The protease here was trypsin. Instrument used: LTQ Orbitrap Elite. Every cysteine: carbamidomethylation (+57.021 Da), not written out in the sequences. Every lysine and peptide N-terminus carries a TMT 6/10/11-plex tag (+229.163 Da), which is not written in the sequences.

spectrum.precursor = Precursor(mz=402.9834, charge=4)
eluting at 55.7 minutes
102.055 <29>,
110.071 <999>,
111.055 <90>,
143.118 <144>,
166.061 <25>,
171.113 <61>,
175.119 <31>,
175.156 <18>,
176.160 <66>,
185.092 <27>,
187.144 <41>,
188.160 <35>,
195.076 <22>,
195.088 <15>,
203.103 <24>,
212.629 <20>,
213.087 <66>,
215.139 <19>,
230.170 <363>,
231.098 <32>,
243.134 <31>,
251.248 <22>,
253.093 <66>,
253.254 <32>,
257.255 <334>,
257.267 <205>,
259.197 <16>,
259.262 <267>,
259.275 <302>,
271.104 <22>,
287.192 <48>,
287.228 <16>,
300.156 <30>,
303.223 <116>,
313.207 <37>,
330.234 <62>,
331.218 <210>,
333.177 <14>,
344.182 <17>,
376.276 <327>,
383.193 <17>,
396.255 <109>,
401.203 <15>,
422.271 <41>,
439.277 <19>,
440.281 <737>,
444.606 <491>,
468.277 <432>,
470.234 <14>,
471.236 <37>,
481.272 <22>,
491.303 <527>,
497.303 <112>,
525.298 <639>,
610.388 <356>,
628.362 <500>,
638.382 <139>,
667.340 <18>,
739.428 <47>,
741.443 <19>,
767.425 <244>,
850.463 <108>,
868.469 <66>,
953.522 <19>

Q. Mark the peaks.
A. 376.276 y_1, 491.303 y_2, 628.362 y_3, 741.443 y_4, 331.218 b_1, 468.277 b_2, 525.298 b_3, 638.382 b_4, 767.425 b_5, 868.469 b_6, 953.522 y_6-H2O, 850.463 b_6-H2O, 303.223 a_1, 440.281 a_2, 497.303 a_3, 610.388 a_4, 739.428 a_5, 143.118 int(GI-CO), 171.113 int(GI), 187.144 int(TI-CO), 195.088 int(HG), 203.103 int(ET-CO), 213.087 int(ET-H2O), 215.139 int(TI), 231.098 int(ET), 243.134 int(IE), 253.093 int(HD), 300.156 int(GIE), 344.182 int(IET), 401.203 int(GIET), 102.055 imm. E, 110.071 imm. H, 230.170 cleaved tag

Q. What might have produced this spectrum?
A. THGIETIHDK (near certain)